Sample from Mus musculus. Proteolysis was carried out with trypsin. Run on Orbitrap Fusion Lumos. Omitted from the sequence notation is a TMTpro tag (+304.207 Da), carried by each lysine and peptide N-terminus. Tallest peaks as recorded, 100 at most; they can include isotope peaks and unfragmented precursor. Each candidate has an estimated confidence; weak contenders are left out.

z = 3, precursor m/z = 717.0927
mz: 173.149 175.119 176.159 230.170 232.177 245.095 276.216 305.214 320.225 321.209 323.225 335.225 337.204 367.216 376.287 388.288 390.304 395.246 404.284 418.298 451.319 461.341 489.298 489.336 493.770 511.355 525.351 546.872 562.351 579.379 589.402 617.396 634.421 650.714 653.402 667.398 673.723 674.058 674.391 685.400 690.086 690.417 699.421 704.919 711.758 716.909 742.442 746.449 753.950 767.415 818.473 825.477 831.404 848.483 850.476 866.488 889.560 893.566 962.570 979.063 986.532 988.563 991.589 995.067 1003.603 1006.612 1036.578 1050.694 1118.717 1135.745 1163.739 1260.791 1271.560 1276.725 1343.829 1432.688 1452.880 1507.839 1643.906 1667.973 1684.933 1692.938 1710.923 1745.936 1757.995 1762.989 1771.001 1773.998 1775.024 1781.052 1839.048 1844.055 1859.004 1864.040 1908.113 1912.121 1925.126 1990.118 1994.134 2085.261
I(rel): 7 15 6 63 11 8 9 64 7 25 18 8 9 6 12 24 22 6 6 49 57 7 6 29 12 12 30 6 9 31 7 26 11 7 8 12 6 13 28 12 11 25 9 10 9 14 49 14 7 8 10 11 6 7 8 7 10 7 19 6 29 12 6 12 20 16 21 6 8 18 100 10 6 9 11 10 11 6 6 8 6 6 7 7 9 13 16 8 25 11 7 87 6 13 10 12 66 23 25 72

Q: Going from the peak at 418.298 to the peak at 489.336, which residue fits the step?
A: With a residue mass of 71.037, alanine (A) matches the gap of 71.038.

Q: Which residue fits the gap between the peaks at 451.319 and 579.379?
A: Subtraction gives 128.060, which matches the residue mass of glutamine (Q) (128.059).

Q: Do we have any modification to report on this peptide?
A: Yes - oxidation on M7.

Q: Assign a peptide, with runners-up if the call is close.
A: LAQKNPM[+15.9949]YQK
Match probability: 99%
Alternatives: none in contention

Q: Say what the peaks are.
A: [(305.214, "intact tag"), (390.304, "a1"), (418.298, "b1"), (451.319, "y1"), (461.341, "a2"), (489.336, "b2"), (493.770, "y5++"), (525.351, "b4++"), (562.351, "y2-NH3"), (579.379, "y2"), (589.402, "a3"), (617.396, "b3"), (742.442, "y3"), (746.449, "int AQKN"), (825.477, "y4-CH4SO"), (866.488, "y9++"), (986.532, "y5"), (1036.578, "y6-CH4SO"), (1135.745, "a5"), (1163.739, "b5"), (1260.791, "b6"), (1343.829, "b7-CH4SO"), (1643.906, "y8-NH3"), (1667.973, "y9-CH4SO")]

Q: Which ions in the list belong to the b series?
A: b1, b2, b3, b4, b5 and b6.

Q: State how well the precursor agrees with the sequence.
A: The error is +0.7 ppm, given a calculated m/z of 717.0922.